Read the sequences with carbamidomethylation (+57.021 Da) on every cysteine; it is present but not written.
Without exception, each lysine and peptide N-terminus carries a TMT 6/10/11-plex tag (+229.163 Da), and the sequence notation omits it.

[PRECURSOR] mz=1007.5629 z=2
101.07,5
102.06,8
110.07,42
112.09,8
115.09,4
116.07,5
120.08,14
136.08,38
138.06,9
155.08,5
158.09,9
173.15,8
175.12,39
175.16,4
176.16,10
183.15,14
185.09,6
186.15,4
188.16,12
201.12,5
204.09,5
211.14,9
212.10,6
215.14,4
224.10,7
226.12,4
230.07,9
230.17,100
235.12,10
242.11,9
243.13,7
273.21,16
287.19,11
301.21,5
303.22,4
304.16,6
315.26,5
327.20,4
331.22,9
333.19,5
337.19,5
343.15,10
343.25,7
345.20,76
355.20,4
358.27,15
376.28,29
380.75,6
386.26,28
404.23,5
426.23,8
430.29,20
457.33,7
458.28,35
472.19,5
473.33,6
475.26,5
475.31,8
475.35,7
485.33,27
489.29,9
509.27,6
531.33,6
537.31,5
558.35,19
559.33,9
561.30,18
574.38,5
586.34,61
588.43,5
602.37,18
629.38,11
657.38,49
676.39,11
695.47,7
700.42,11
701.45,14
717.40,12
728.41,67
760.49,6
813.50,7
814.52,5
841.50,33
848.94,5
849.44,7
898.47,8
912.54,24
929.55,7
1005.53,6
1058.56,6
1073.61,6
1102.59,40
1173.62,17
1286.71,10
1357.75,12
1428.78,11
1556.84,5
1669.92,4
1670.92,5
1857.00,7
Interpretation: DLQAALAPGSLATTAAGTR
Estimated confidence: firm, 99%
Modifications: only the fixed ones
Formula: C83[13C]4H149N24[15N]O29
Error: +2.7 ppm
Matched intensity: 54%
Bonds covered: 12 of 18
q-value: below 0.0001
Taxon: Mus musculus
Stretches of unproven order: G9-T14, G17-T18
Annotation: 101.07: imm(Q), 112.09: imm(R-NH3), 155.08: internal PG, 158.09: y(1)-NH3, 175.12: y(1), 201.12: internal SL, 224.10: internal PGS-H2O, 226.12: internal APG, 230.17: intact tag, 242.11: internal PGS, 327.20: internal AALA, 333.19: y(3), 345.20: b(1), 355.20: internal PGSL, 404.23: y(4), 426.23: internal PGSLA, 430.29: a(2), 458.28: b(2), 475.26: y(5), 558.35: a(3), 586.34: b(3), 629.38: a(4), 657.38: b(4), 700.42: a(5), 728.41: b(5), 813.50: a(6), 841.50: b(6), 912.54: b(7), 1005.53: y(11), 1102.59: y(12), 1173.62: y(13), 1286.71: y(14), 1357.75: y(15), 1428.78: y(16), 1556.84: y(17), 1669.92: y(18), 1670.92: y(18) 13C

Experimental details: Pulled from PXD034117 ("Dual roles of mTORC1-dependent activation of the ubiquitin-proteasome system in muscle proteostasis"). The origin of the sample is Mus musculus. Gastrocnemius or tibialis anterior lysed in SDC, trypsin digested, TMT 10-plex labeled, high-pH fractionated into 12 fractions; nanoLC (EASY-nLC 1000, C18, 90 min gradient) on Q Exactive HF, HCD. The sample: material: skeletal muscle. The proteins were cleaved with trypsin. The peptides were measured on Q Exactive HF.